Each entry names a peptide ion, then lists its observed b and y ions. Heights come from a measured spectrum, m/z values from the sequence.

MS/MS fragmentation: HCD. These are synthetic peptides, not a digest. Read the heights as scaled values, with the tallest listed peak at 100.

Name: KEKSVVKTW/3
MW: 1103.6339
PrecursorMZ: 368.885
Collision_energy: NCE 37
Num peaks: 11
205.097 72 y1
258.145 54 b2
306.145 100 y2
386.240 13 b3
424.255 3 y7(2+)
434.240 75 y3
473.272 3 b4
533.308 26 y4
572.340 8 b5
671.409 5 b6
719.409 8 y6

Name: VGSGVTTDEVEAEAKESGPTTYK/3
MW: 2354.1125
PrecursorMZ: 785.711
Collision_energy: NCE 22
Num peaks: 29
147.113 1 y1
157.097 8 b2
244.129 8 b3
301.151 15 b4
400.219 23 b5
411.224 1 y3
501.267 3 b6
505.761 1 y9(2+)
541.280 3 y10(2+)
602.314 1 b7
641.320 3 y12(2+)
666.346 1 y6
705.841 2 y13(2+)
717.341 1 b8
753.378 5 y7
755.375 3 y14(2+)
801.878 1 b16(2+)
819.896 4 y15(2+)
846.384 1 b9
877.410 13 y16(2+)
882.420 3 y8
927.934 24 y17(2+)
978.458 100 y18(2+)
1010.515 1 y9
1027.992 10 y19(2+)
1056.503 17 y20(2+)
1081.552 1 y10
1100.019 14 y21(2+)
1128.529 17 y22(2+)

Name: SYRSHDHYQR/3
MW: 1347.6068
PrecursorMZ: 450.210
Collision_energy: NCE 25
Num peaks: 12
175.119 9 y1
302.154 100 y4(2+)
303.178 14 y2
316.151 15 b5(2+)
359.667 29 y5(2+)
373.664 57 b6(2+)
428.196 35 y6(2+)
442.194 13 b7(2+)
466.241 51 y3
603.300 49 y4
631.295 25 b5
746.322 53 b6